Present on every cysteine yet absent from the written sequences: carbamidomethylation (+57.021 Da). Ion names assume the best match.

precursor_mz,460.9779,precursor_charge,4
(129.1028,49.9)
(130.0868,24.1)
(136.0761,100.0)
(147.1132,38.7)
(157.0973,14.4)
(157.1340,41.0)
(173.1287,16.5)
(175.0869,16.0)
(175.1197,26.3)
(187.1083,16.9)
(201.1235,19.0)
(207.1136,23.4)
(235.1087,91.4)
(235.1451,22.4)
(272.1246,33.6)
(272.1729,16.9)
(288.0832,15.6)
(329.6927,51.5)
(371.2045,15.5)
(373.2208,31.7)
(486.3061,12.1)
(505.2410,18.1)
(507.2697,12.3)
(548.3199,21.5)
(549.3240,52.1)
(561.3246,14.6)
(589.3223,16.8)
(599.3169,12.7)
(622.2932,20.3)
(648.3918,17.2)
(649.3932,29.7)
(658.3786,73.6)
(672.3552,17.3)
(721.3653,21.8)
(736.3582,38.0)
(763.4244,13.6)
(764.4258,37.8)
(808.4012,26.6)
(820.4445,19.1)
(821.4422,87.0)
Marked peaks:
129.1028  y1-18
130.0868  y1-17
136.0761  imm Y
147.1132  y1
235.1451  a2
505.2410  y8^2+
Candidates, best first:
- VYNENLVHM[Oxidation]IEHAQK | 60%
Neutral mass: 1839.882 Da

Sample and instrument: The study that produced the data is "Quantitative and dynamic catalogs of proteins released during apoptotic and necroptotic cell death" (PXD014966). Material from Homo sapiens was analysed. Conditions of this sample: treatment: vehicle (DMSO); time: 7 h; method: label-free. Digested with trypsin. Note that fragmentation was by HCD.